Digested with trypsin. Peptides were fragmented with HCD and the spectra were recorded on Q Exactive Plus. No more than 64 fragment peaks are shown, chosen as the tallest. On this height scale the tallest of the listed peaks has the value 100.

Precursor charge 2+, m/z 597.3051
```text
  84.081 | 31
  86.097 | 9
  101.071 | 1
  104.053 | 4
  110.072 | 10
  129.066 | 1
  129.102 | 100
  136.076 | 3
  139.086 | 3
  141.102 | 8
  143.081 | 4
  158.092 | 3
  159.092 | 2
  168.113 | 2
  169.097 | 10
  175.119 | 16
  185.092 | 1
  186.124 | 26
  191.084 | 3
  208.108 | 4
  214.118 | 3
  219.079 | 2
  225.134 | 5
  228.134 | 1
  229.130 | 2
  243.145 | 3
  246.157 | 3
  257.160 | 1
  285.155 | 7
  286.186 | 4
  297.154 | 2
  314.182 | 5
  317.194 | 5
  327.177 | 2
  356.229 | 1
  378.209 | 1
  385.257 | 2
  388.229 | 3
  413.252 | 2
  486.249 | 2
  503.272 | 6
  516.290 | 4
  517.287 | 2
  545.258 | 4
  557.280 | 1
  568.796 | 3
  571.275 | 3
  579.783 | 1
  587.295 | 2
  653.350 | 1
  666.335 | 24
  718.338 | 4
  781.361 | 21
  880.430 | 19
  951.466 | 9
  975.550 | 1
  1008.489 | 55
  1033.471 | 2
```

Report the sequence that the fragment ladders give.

The precursor's neutral mass is 1192.596 Da, given m/z 597.3051 and charge 2+.

y series, read from the C-terminus, starting from water plus a proton (19.018):
y1 175.119: +156.101 = R
y2 246.157: +71.038 = A
y3 317.194: +71.037 = A
y4 503.272: +186.078 = W
y5 666.335: +163.063 = Y
y6 781.361: +115.026 = D
y7 880.430: +99.069 = V
y8 951.466: +71.036 = A
y9 1008.489: +57.023 = G
From the end of the y ladder to the whole peptide (MH+): 185.11 = a gap, perhaps G + K

b series read N-terminus first; origin at a proton (1.007):
b2 186.124: +185.117 = a gap, perhaps G + K
b3 243.145: +57.021 = G
b4 314.182: +71.037 = A
b5 413.252: +99.070 = V

From these steps alone: <185.117>GAVDYWAAR.

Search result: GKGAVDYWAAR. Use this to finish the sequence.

185.117 = GK (calculated 185.116)
The whole peptide comes to 1192.599 Da, against 1192.596 measured.

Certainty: almost certain, 99%
Interpreted peaks:
1008.489 → y9
84.081 → immonium K-NH3
186.124 → b2
666.335 → y5
781.361 → y6
880.430 → y7
175.119 → y1
169.097 → b2-NH3
951.466 → y8
503.272 → y4
317.194 → y3
225.134 → b3-H2O
314.182 → b4
143.081 → AA internal
286.186 → a4
568.796 → y10(2+)
243.145 → b3
246.157 → y2
158.092 → y1-NH3
136.076 → immonium Y
385.257 → a5
168.113 → b2-H2O
413.252 → b5
159.092 → immonium W
486.249 → y4-NH3
229.130 → y2-NH3
297.154 → b4-NH3
129.066 → GA internal
101.071 → GA-CO internal
356.229 → KGAV internal
257.160 → KGA internal
228.134 → GAV internal